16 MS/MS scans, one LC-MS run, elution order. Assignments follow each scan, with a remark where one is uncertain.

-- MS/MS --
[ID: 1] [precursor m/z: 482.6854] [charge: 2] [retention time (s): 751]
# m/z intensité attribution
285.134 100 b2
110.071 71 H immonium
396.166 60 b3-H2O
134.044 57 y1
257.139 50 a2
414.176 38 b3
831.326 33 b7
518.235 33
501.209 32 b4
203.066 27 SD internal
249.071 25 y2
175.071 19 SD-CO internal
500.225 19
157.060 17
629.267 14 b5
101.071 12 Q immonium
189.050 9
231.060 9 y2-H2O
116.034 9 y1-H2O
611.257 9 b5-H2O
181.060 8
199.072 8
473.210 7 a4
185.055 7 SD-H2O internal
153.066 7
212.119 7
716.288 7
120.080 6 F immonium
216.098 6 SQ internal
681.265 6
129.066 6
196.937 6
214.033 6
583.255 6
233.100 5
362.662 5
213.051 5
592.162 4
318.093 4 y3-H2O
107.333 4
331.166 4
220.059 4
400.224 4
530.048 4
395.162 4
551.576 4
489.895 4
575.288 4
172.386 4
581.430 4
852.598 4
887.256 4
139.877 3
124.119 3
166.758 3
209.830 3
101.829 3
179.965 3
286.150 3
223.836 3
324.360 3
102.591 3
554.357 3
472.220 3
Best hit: HFESQSDD - 99%
Calculated monoisotopic mass: 963.3570 Da; Residues the ladder does not order: H1-F2

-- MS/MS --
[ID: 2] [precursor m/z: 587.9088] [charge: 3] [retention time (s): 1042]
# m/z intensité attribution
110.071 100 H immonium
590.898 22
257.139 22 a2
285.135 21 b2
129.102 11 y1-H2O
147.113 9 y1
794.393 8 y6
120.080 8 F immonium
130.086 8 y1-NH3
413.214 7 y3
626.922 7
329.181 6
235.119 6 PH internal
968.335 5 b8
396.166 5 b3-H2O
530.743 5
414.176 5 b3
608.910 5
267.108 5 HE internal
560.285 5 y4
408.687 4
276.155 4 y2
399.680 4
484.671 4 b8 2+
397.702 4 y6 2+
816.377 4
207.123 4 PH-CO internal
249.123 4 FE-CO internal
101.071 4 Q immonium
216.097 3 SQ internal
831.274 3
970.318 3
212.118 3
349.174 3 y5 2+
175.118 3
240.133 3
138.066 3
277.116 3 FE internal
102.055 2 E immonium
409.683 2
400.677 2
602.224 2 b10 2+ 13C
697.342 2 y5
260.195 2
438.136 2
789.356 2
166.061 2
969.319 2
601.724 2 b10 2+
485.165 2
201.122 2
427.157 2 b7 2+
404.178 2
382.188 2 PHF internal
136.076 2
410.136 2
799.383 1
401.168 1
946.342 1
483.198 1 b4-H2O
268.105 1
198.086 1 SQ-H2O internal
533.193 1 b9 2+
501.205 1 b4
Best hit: HFESQSDDPHFHEK with a sodium ion in place of a proton (+21.982 Da) (unlocalised) - 90%

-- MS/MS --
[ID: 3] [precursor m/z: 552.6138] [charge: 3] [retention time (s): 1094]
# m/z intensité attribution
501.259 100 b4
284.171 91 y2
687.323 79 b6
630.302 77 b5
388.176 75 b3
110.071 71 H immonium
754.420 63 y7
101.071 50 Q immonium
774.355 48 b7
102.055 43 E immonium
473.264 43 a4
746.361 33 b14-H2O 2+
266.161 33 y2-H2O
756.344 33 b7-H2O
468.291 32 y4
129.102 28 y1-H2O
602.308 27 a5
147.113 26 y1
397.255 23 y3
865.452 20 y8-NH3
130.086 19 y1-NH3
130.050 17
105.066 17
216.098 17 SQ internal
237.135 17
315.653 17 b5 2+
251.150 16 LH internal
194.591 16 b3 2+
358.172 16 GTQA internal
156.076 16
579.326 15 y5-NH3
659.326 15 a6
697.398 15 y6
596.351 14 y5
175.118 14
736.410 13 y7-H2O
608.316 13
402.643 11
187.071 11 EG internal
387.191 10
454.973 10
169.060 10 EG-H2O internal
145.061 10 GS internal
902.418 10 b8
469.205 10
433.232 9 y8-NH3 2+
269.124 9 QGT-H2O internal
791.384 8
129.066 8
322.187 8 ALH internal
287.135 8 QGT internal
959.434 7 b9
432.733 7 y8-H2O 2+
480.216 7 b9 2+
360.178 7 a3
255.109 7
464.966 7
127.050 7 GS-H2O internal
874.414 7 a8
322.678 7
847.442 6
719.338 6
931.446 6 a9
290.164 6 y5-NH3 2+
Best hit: RGC(pam)LEGSQGTQALHK - 70%

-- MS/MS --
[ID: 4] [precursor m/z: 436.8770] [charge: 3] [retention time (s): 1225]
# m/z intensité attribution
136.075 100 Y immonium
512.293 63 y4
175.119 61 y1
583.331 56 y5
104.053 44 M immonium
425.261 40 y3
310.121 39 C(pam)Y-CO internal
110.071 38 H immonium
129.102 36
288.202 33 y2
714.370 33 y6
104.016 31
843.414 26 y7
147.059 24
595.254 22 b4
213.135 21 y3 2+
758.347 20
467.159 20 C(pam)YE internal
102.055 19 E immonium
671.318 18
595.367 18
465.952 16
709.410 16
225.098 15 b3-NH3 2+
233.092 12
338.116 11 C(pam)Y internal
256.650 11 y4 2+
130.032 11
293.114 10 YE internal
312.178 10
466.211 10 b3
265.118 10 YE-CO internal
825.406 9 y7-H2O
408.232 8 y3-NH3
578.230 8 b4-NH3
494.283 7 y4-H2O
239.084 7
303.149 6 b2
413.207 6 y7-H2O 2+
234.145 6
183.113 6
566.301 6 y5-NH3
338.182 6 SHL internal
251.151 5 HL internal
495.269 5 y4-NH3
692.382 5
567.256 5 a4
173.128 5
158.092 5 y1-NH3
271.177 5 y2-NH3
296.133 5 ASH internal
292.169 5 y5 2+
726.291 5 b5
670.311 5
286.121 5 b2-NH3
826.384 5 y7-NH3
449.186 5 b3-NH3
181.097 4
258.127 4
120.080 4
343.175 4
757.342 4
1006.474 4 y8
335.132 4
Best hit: KC(pam)YEMASHLR - 75%

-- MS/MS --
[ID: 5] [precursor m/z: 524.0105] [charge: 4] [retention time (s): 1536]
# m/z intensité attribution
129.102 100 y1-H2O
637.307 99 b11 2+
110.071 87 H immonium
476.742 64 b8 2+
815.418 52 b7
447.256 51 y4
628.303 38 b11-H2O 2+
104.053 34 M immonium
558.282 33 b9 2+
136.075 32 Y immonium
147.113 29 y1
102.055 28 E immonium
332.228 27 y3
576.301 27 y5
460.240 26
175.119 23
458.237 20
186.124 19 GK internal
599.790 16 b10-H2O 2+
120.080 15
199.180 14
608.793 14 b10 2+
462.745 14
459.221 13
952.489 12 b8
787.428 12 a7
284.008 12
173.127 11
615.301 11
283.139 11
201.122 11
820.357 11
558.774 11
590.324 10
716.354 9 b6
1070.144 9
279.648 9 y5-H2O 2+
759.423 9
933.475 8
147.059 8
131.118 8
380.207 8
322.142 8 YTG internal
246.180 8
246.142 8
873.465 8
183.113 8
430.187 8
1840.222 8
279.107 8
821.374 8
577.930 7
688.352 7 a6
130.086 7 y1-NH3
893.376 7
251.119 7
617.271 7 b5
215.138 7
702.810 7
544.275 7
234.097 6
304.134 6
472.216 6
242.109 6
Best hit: R(me)GQTC(cam)VVHYTGMLEDGKK - 85%
Calculated monoisotopic mass: 2092.0194 Da; Residues the ladder does not order: R1-C5, M12-L13, G16-K17

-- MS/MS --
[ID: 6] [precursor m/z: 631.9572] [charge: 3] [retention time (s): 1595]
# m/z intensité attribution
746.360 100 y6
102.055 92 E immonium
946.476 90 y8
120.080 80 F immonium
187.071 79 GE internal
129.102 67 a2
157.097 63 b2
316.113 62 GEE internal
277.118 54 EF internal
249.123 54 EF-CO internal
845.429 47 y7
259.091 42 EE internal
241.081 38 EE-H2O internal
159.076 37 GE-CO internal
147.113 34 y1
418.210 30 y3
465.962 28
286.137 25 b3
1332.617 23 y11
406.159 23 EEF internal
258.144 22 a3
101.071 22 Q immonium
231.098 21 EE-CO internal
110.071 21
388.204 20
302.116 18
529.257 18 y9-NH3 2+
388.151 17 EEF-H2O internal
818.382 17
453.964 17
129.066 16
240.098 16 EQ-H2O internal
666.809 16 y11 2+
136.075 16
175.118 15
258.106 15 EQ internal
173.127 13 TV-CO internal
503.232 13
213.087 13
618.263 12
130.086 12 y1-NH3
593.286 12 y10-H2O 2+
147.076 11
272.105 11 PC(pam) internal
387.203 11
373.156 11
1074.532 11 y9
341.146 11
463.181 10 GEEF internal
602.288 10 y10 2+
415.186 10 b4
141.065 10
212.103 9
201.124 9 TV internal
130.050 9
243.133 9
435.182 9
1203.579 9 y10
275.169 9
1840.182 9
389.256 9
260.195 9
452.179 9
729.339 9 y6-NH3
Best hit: VGEEFEEQTVDGRPC(pam)K - 75%

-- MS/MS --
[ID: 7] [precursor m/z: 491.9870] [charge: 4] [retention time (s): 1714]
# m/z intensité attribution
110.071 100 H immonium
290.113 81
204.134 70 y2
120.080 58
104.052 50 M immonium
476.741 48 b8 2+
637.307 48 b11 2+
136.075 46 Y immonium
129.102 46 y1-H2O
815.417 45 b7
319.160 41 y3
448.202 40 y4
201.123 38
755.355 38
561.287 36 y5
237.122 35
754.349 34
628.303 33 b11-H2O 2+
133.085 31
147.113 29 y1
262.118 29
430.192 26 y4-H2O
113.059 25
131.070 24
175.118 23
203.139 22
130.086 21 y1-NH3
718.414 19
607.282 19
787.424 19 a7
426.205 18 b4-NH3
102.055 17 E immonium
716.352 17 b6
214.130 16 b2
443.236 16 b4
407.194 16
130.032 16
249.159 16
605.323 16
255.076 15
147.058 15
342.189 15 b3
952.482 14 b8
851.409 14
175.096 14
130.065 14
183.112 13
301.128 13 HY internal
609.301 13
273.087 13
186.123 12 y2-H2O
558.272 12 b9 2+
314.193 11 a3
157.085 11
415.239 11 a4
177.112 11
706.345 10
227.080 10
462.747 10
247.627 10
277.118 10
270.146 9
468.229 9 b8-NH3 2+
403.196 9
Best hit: RGQTC(pam)VVHYTGMLEDGK - 70%

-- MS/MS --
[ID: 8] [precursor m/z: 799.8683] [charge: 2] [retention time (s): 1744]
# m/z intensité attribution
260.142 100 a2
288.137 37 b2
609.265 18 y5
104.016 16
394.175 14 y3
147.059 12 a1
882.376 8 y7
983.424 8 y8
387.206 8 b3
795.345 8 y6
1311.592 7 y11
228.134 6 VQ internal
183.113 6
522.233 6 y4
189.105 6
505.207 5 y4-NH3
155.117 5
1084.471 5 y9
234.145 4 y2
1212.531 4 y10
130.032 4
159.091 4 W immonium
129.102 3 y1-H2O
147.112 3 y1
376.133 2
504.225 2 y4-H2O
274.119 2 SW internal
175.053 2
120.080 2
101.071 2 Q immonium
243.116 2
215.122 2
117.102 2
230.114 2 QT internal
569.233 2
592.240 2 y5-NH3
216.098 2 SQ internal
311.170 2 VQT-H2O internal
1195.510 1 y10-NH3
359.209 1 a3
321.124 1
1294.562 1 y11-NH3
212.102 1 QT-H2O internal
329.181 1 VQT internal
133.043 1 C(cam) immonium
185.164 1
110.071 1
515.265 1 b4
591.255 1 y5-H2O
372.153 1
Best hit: C(pam)IVQTTSWSQC(cam)SK - 75%

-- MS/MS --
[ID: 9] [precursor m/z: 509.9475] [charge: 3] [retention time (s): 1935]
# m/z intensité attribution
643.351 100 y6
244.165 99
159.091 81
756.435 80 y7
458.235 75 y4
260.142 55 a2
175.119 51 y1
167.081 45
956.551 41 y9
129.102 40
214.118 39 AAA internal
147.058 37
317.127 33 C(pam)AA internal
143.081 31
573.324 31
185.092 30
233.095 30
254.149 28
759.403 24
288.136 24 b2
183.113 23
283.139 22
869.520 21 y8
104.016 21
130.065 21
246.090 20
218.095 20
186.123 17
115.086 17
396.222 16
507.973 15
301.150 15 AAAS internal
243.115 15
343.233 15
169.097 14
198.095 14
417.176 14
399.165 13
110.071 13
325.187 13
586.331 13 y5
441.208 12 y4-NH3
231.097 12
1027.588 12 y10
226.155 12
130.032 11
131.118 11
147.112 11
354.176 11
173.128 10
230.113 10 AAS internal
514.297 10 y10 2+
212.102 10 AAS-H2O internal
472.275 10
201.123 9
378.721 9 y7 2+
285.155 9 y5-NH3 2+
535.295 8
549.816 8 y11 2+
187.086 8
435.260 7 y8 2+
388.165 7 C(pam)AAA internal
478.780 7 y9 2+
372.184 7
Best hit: LC(pam)AAAASILGKPADR - 75%

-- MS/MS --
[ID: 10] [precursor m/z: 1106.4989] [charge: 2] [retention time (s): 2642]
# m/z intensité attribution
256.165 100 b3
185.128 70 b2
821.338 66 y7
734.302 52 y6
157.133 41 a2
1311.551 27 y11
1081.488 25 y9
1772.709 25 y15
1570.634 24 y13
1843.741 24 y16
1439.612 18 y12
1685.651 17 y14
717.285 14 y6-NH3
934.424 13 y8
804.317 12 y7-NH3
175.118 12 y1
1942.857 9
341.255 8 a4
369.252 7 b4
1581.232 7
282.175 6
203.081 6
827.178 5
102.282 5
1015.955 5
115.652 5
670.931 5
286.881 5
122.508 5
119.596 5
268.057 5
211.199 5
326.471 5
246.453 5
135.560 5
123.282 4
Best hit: AIAIASDMQDDFISPC(pam)GAC(cam)R - 70%

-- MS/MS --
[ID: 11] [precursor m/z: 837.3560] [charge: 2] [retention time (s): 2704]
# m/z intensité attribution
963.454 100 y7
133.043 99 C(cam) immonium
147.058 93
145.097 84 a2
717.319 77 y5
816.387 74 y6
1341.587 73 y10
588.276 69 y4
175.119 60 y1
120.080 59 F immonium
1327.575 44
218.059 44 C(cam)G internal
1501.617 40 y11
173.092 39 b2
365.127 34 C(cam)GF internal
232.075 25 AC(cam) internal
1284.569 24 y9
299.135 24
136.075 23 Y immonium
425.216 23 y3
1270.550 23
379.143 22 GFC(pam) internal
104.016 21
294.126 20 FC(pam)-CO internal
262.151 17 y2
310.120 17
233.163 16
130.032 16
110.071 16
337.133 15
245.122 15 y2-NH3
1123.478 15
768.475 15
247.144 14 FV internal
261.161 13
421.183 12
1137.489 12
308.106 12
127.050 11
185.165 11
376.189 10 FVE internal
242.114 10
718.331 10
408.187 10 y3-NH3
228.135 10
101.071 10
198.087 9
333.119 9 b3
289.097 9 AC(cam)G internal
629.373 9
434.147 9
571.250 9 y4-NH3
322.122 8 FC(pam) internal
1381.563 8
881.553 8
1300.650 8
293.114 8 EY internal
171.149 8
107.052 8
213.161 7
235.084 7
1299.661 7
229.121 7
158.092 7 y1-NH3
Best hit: TAC(cam)GFC(pam)FVEYYSR - 75%

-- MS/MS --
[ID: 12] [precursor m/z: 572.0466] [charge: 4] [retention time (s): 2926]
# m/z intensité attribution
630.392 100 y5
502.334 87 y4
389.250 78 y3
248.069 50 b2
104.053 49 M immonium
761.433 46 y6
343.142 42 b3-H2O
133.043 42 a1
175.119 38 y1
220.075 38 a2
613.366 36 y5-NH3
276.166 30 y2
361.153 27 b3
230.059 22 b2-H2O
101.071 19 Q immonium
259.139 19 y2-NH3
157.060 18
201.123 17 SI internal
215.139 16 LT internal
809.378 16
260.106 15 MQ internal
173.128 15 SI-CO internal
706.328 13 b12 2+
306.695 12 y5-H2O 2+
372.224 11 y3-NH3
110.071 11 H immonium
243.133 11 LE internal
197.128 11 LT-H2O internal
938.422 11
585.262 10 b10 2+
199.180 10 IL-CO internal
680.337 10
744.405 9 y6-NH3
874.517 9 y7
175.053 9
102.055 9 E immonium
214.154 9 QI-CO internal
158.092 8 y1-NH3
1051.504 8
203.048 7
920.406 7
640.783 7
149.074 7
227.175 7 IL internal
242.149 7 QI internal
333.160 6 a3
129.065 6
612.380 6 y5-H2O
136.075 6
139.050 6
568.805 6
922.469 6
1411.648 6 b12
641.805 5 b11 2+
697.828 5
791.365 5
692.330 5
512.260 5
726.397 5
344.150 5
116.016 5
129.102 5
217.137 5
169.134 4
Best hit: C(cam)SILEEHGKDLEIMQILTR - 99%
Calculated monoisotopic mass: 2284.1555 Da; Residues the ladder does not order: C1-S2, L4-D10

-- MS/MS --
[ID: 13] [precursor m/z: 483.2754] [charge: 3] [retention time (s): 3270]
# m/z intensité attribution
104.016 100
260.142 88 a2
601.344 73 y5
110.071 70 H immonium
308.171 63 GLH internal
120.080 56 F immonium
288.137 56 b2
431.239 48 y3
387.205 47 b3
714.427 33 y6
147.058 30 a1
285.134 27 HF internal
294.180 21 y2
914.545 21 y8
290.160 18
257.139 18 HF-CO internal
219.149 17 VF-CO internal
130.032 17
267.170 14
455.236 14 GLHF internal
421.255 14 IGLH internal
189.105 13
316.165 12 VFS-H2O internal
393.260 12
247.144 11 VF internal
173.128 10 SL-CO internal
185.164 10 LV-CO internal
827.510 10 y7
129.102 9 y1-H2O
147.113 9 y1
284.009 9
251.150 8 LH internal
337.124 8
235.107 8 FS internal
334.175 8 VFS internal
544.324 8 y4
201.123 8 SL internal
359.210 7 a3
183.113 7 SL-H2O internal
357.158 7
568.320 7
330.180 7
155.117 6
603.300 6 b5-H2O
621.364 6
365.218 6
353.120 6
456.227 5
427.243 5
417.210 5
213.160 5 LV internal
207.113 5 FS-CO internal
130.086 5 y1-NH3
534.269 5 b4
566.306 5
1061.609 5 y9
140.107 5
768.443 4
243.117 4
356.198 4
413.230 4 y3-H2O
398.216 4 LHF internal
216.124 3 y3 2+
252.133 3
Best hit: C(pam)LVFSLIGLHFK - 70%

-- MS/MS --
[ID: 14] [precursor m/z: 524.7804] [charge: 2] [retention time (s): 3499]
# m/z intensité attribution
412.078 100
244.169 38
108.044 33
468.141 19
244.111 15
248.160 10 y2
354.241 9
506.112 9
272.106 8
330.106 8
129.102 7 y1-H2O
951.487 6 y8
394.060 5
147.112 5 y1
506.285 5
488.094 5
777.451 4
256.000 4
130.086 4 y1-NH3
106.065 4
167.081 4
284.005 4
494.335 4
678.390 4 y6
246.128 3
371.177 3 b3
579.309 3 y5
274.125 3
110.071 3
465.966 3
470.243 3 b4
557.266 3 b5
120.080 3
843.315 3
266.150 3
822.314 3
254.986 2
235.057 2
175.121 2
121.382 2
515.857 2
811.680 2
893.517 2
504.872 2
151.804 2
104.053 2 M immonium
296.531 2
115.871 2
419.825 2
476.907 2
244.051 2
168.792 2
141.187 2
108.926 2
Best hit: PC(cam)IVSMLTK - 80%

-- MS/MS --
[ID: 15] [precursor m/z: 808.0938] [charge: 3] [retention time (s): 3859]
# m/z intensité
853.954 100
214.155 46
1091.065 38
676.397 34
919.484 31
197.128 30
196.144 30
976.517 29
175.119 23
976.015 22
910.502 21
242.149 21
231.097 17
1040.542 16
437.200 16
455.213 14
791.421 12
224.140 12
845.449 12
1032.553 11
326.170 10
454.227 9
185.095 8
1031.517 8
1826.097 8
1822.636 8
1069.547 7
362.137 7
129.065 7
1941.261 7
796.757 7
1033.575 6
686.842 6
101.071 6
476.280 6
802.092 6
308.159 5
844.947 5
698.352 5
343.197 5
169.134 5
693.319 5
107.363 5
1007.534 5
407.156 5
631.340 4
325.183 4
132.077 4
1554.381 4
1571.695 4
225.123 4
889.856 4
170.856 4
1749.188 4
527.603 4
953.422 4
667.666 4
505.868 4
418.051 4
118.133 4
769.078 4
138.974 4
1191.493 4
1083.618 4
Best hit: unassigned

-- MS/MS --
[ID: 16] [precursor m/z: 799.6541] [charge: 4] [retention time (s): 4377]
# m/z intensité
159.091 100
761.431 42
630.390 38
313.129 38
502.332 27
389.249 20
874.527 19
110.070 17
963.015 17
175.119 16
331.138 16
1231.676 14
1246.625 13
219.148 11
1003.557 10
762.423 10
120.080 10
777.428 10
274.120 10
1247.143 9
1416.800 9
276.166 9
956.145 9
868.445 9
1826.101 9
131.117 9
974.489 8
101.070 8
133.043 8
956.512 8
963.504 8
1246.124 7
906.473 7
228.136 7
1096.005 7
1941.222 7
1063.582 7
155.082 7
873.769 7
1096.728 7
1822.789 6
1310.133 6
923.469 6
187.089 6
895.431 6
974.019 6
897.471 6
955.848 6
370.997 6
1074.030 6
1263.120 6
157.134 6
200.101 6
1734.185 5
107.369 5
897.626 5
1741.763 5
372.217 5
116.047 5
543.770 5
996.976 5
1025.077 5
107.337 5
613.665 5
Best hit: no peptide assigned

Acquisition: The sample comes from Homo sapiens. Cleaved with trypsin. Instrument and fragmentation method: LTQ Orbitrap Velos, HCD.